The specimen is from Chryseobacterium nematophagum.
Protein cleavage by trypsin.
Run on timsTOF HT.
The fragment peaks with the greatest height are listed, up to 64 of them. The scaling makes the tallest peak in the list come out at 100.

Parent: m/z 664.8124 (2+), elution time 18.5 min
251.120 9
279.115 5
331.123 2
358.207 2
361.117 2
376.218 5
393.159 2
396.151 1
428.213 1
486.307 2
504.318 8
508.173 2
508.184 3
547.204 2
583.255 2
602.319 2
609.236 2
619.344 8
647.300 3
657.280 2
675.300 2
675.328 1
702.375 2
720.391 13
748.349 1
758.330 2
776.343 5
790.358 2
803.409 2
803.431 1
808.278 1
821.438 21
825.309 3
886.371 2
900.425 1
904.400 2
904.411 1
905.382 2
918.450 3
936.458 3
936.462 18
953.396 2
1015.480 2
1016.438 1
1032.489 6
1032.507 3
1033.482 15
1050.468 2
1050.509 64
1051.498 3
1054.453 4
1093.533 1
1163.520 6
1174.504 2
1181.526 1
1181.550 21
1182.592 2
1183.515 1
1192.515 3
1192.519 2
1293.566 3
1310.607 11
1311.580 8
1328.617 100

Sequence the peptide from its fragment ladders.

The neutral mass is 1327.610 Da for the 2+ precursor at m/z 664.8124.

We read the y series from the C-terminus, starting from water plus a proton (19.018):
y 376.218: +357.200 = a stretch of undetermined residues
y 504.318: +128.100 = K
y 619.344: +115.026 = D
y 720.391: +101.047 = T
y 821.438: +101.047 = T
y 936.462: +115.024 = D
y 1050.509: +114.047 = N
y 1181.550: +131.041 = M
From: last y ion; to: whole peptide (MH+); difference: 147.07 = F

Reading from the N-terminal end, the b series starts at a proton (1.007):
b2 279.115: +278.108 = a gap consistent with D + Y, or F + M
b3 393.159: +114.044 = N
b4 508.184: +115.025 = D
b5 609.236: +101.052 = T
b7 825.309: +216.073 = a gap consistent with D + T, or E + S
b8 953.396: +128.087 = K
b9 1054.453: +101.057 = T
Subtracting water and the last b ion from MH+: 256.15 = a gap consistent with K + Q

The steps fix FMNDTTDKT(256.15 Da), where a mass stands for residues that they leave open.

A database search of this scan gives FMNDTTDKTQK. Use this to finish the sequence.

QK weighs 256.154, for the gap of 256.15.
The peptide's calculated mass is 1327.608 Da.

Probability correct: 99%
Labelled peaks: 251.120 a_2; 279.115 b_2; 331.123 int NDT; 358.207 y_3-H2O; 361.117 int MND; 376.218 y_3; 393.159 b_3; 486.307 y_4-H2O; 504.318 y_4; 508.184 b_4; 583.255 b_10-NH3++; 602.319 y_5-NH3; 609.236 b_5; 619.344 y_5; 702.375 y_6-H2O; 720.391 y_6; 803.431 y_7-H2O; 808.278 b_7-NH3; 821.438 y_7; 825.309 b_7; 918.450 y_8-H2O; 936.462 y_8; 953.396 b_8; 1032.489 y_9-H2O; 1033.482 y_9-NH3; 1050.509 y_9; 1054.453 b_9; 1181.550 y_10; 1328.617 p